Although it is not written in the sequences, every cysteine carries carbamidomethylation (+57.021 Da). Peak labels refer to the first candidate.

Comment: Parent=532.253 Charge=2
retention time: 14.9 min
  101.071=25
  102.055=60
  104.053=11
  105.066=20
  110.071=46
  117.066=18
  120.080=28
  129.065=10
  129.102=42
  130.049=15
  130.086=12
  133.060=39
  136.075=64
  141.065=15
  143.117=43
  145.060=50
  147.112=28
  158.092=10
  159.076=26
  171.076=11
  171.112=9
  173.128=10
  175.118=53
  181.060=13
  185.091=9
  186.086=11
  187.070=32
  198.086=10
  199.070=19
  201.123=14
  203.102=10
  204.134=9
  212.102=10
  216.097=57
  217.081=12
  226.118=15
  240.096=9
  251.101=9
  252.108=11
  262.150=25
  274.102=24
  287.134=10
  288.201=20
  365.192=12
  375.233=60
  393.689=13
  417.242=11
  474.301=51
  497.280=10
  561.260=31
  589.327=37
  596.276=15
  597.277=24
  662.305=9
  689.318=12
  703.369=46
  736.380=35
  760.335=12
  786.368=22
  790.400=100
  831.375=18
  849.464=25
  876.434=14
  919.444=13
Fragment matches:
175.118	y1 +R
288.201	y2 +L
375.233	y3 +S
474.301	y4 +V
589.327	y5 +D
703.369	y6 +N
790.400	y7 +S
919.444	y8 +E
145.060	b2 +SG
274.102	b3 +E
158.092	y1-NH3
117.066	a2
102.055	imm. E
Top hit: SGESNDVSLR
How sure: 0.99
Other candidates: none
Modified residues: none; Calculated mass: 1062.4942 Da; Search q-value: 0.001; From protein: C-Jun-amino-terminal kinase-interacting protein 4-like (LOC116296064, A0A6P8I4P9); Precursor neutral mass: 1062.491 Da

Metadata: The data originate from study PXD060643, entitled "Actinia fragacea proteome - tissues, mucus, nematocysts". Sample source (organism): Actinia fragacea. Recorded for this sample: extract: SDT buffer protein extract, trypsin digest. Digest: trypsin. Peptides were fragmented with HCD and the spectra were recorded on Q Exactive HF.